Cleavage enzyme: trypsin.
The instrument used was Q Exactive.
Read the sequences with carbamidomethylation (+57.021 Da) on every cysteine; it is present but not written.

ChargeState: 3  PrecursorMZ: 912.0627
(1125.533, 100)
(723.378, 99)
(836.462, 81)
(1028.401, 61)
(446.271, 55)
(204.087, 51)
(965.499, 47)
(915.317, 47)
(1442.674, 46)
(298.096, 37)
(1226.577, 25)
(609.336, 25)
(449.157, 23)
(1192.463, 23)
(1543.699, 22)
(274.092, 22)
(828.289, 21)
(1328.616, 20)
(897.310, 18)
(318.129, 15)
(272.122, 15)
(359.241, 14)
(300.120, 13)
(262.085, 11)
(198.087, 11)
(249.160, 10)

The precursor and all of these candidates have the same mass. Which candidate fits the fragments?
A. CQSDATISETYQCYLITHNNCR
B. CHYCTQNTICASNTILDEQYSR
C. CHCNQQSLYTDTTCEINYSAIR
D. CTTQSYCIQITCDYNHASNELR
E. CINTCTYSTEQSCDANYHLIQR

Option C: CHCNQQSLYTDTTCEINYSAIR.

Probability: 99%
Peak identities:
mz,ion
262.085,int(TC)
298.096,b2
300.120,int(TDT-H2O)
318.129,int(TDT)
359.241,y3
446.271,y4
449.157,b7-H2O 2+
609.336,y5
723.378,y6
828.289,b6
836.462,y7
897.310,b7-H2O
915.317,b7
965.499,y8
1028.401,b8
1125.533,y9
1226.577,y10
1543.699,y13